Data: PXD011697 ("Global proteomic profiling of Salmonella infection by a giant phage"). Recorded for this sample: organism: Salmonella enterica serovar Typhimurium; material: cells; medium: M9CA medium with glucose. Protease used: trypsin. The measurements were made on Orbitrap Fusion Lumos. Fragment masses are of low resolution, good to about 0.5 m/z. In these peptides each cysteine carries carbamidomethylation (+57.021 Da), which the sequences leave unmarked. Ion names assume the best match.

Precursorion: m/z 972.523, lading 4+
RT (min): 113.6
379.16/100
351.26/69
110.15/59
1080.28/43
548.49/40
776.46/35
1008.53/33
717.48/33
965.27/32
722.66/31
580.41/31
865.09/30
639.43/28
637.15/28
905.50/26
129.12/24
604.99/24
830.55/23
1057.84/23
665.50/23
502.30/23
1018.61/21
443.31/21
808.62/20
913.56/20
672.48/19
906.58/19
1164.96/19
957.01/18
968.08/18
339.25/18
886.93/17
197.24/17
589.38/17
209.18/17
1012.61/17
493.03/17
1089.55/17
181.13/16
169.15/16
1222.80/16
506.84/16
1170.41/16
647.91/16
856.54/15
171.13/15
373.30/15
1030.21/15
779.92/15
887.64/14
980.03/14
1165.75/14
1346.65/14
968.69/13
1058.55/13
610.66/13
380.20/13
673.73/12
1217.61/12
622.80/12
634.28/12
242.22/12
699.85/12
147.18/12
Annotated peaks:
* 110.15 = H immonium
* 129.12 = y1-H2O
* 147.18 = y1
* 171.13 = b2
* 242.22 = b3 or y2-H2O
* 351.26 = a4
* 373.30 = y3
* 379.16 = b4
* 380.20 = b4 M+1
* 502.30 = y4
* 506.84 = b10++
* 580.41 = b11++
* 589.38 = b6
* 637.15 = b12++
* 639.43 = y5
* 665.50 = b13++
* 717.48 = b7
* 722.66 = b14++
* 776.46 = y6
* 779.92 = b15++
* 808.62 = b16++
* 830.55 = y14++
* 865.09 = b17++
* 905.50 = y7
* 906.58 = y7 M+1
* 913.56 = b9
* 965.27 = y17++
* 968.08 = p-H2O++++
* 980.03 = b19++
* 1008.53 = b20++
* 1012.61 = b10
* 1018.61 = y8
* 1058.55 = b21++
* 1080.28 = y19++
* 1089.55 = y9
* 1170.41 = y32+++
* 1217.61 = y10
* 1222.80 = y22++
* 1346.65 = y11
Best match: GLAHPLKPVVM(+15.99)LGNN(+0.98)GLTEGVLAEIEQALEHHELIK
Probability: 0.85
Not ruled out: GLAHPLKPVVM(+15.99)LGN(+0.98)NGLTEGVLAEIEQALEHHELIK 0.10
Mods: oxidation on M11 and deamidation on N15; Calculated mass: 3886.0663 Da; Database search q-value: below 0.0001; Measured neutral mass: 3886.063 Da